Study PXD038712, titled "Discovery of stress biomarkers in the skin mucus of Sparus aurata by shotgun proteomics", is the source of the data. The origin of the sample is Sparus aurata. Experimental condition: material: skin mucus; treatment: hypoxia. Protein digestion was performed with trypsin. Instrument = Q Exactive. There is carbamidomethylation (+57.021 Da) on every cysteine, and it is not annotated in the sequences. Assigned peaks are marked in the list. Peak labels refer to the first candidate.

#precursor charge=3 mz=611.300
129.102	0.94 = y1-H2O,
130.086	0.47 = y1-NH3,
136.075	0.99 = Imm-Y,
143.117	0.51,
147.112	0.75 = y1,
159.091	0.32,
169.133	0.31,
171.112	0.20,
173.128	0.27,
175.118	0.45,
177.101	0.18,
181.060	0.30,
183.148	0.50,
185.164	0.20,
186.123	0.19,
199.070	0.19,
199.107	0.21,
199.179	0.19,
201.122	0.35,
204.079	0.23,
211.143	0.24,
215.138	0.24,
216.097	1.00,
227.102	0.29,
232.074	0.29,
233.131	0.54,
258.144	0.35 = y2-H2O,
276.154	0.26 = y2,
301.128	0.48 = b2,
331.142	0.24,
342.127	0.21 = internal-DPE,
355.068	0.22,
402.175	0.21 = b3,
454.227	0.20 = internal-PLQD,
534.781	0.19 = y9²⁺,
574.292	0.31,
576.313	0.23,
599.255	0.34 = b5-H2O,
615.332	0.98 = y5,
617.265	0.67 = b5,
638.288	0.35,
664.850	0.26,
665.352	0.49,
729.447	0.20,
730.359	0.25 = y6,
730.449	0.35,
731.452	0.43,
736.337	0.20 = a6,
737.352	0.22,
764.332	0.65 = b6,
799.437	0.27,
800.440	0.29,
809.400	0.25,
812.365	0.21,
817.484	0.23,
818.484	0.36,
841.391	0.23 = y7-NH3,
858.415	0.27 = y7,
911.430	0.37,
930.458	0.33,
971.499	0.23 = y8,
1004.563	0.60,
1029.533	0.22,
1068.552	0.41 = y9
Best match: HYTSQFPLQDPELEK
ID confidence: 99%
Mods: none; Source protein: Exocyst complex component (EXOC6B, A0A671VBK1); Residues: 459-473; Organism: Sparus aurata; Measured neutral mass: 1830.878 Da; Residues the ladder does not order: H1-Y2, S4-Q5, P11-L13